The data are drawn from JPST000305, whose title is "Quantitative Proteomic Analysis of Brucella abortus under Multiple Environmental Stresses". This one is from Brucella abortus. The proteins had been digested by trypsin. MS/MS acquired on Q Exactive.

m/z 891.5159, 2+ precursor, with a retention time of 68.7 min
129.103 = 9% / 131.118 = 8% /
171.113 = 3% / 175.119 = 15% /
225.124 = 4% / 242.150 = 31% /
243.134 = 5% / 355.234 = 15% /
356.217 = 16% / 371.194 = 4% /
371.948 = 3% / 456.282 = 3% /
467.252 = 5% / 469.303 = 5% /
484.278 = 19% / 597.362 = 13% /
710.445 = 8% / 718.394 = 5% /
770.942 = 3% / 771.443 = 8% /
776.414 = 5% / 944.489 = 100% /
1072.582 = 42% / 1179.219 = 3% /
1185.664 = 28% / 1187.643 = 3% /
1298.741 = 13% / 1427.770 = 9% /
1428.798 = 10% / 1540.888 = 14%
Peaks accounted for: y1 (175.119), y6 (718.394), y8 (944.489), y9 (1072.582), y10 (1185.664), y11 (1298.741), y13 (1540.888), y13++ (770.942), b2 (242.150), b3 (355.234), b4 (484.278), b5 (597.362), b6 (710.445), b2-NH3 (225.124), b4-NH3 (467.252), a4 (456.282), int LE (243.134), int LEL (356.217), int QLE (371.194), int LELL (469.303)
Best candidate: LQLELLKPEMILADR
Confidence in the match: 99%
Modifications: none | Molecular formula: C80H140N20O23S | Mass error: +2.9 ppm | Explained intensity: 85% | Bond coverage: 8 of 14 | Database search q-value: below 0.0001 | Species: Brucella abortus